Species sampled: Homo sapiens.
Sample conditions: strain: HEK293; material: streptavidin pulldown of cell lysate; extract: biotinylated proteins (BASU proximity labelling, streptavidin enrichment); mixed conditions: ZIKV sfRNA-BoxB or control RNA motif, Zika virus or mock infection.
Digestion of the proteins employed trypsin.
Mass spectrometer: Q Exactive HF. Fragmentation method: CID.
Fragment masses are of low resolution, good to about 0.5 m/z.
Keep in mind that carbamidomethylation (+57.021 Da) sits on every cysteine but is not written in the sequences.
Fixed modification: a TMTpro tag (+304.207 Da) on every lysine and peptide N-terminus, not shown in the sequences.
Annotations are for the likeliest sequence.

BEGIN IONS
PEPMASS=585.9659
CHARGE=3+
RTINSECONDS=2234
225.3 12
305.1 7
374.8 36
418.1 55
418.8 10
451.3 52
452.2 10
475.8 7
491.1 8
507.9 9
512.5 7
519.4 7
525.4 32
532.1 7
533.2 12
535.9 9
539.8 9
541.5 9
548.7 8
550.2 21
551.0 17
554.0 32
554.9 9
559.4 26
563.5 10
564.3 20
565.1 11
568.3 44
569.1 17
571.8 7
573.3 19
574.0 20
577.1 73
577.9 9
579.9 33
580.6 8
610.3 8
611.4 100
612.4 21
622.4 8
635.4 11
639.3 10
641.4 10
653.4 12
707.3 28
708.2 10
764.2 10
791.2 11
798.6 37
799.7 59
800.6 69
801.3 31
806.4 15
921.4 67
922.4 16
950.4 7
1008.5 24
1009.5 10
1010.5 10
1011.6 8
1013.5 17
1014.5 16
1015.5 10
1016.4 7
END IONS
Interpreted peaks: y1 (451.3) | y2 (611.4) | y3(2+) (374.8) | y4(2+) (418.1) | y5 (950.4) | y5(2+) (475.8) | y6(2+) (525.4) | b4 (707.3) | b5 (806.4) | b6 (921.4) | b7 (1008.5) | b8(2+) (573.3) | b9(2+) (653.4) | b8-18(2+) (564.3) | precursor-18(3+) (579.9) | y1 isotope (452.2) | y2 isotope (612.4) | b4 isotope (708.2) | b6 isotope (922.4) | b7 isotope (1009.5)
Plausible peptides:
  GSEEVDSHCK | very high, 99%
Mods: only the fixed ones
Explained intensity: 43%
Organism: Homo sapiens
Precursor neutral mass: 1754.876 Da
Residues the ladder does not order: G1-E4